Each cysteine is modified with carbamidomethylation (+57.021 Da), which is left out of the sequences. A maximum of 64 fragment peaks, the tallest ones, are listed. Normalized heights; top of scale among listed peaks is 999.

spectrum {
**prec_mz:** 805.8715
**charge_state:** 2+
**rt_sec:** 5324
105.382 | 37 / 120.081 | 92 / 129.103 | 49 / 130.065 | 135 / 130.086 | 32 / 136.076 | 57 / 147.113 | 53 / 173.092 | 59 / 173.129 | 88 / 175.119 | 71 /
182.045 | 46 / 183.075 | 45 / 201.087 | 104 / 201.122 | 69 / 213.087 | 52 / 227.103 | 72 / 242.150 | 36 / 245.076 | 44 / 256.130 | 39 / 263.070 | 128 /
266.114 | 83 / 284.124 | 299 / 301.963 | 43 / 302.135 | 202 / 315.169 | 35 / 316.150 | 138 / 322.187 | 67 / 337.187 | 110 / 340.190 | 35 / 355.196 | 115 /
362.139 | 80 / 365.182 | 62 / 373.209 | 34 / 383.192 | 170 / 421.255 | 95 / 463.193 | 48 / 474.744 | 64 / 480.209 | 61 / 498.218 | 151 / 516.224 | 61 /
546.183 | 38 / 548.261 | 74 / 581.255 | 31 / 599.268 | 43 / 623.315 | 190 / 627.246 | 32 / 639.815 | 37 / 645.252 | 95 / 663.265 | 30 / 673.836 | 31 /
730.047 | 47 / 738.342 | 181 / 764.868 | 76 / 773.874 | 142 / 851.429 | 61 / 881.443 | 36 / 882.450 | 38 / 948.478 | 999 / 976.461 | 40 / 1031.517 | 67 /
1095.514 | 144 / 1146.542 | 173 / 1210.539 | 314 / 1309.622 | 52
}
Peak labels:
| m/z | ion |
|---|---|
| 120.081 | Imm-F |
| 173.092 | a2 |
| 173.129 | internal-TV-CO |
| 175.119 | y1 |
| 183.075 | b2-H2O |
| 201.087 | b2 |
| 201.122 | internal-TV |
| 263.070 | internal-DM[Oxidation] |
| 284.124 | b3-H2O |
| 302.135 | b3 |
| 316.150 | internal-TVD |
| 322.187 | y2 |
| 362.139 | internal-VDM[Oxidation] |
| 383.192 | b4-H2O |
| 421.255 | y3 |
| 474.744 | y8^2 |
| 498.218 | b5-H2O |
| 548.261 | y9^2 |
| 599.268 | b6-CH4SO |
| 623.315 | y5 |
| 645.252 | b6-H2O |
| 663.265 | b6 |
| 738.342 | y6 |
| 773.874 | precursor-CH4SO^2 |
| 851.429 | y7 |
| 948.478 | y8 |
| 1031.517 | y9-CH4SO |
| 1095.514 | y9 |
| 1146.542 | y10-CH4SO |
| 1210.539 | y10 |
Match: EATVDM[Oxidation]PLDSDVFR (confidence 99%)
Mods: oxidation on M6 | Monoisotopic mass: 1609.7294 Da | Share of listed intensity explained: 71% | Backbone bonds with an ion: 11 of 13 | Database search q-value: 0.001 | Stretches of unproven order: E1-A2, S10-D11

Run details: organism=Arabidopsis thaliana. Atlas of the proteome and phosphoproteome of 30 tissues of Arabidopsis thaliana Col-0, with protein complex profiling by size-exclusion chromatography in leaf, flower and root, and a seed protein chase experiment with cycloheximide or MG132 over 8 to 24 h. Each sample was deeply fractionated offline, so runs are fractions of samples. Recorded for this sample: strain: Columbia-0; genotype: wild type. For digestion, trypsin was used. The instrument was Q Exactive HF, and the fragmentation method was HCD.